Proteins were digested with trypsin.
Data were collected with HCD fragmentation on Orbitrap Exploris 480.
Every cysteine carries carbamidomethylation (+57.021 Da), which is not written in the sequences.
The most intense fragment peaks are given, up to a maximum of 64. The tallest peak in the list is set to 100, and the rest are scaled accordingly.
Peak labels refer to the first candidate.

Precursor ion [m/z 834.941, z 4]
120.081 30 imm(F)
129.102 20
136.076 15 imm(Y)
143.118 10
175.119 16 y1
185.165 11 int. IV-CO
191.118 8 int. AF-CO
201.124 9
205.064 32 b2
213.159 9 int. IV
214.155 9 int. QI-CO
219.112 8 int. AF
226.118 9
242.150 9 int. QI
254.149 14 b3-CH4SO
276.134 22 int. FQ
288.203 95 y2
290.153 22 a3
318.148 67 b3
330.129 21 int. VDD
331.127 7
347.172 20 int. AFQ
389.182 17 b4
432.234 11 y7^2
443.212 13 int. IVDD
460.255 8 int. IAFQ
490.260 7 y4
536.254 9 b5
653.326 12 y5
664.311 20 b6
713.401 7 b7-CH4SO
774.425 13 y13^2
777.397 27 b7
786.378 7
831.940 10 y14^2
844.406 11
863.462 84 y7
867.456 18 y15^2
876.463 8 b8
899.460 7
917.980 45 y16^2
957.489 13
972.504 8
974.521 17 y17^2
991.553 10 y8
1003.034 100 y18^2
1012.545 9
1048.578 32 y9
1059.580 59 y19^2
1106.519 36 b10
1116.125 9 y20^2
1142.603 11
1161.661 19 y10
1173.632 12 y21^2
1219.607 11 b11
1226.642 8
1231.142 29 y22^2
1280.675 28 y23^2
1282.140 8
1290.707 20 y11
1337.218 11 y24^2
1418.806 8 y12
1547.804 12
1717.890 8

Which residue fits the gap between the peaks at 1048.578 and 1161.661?
Between the peaks lies a gap of 113.083, matching leucine or isoleucine (L/I), for which the residue mass is 113.084.

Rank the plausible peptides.
- M[Oxidation]GIAFQIVDDILGITADEKELGKPLYSDIR	99%
Apparently also in the isolation window: DSGALDVLINFSYGAK, charge 2, m/z 835.43; its peaks: 331.127 [b4] | 786.378 [y7] | 899.460 [y8] | 1012.545 [y9] | 1226.642 [y11]